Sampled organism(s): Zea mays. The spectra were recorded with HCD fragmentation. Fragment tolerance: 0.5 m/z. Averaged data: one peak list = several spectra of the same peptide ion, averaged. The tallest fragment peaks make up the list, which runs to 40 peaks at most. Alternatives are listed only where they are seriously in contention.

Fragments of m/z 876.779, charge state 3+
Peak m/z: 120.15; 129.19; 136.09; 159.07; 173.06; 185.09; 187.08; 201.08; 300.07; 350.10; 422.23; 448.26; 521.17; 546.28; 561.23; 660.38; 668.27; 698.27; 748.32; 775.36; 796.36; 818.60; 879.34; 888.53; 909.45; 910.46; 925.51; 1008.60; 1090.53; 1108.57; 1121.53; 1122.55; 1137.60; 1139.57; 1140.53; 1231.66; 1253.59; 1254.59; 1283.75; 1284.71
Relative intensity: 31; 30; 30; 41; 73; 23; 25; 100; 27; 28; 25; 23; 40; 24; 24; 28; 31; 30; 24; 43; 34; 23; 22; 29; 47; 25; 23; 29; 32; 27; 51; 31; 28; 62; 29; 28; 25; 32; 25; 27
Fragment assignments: 521.17 [y4+], 668.27 [y5+], 796.36 [y6+], 909.45 [y7+], 1008.60 [y8+], 1137.60 [y9+], 818.60 [b8+], 660.38 [b13++], 129.19 [y1-H2O+], 120.15 [imm F], 910.46 [y7+ iso1]
Best hit: KAITGSFIGSIDETAEVLQFC(cam)VDK [fairly high]
Formula: C116H186N28O39S | Theoretical neutral mass: 2627.3153 Da | Backbone bonds with an ion: 8 of 23 | Source protein: Probable cinnamyl alcohol dehydrogenase (CAD, O24562) | Protein's organism: Zea mays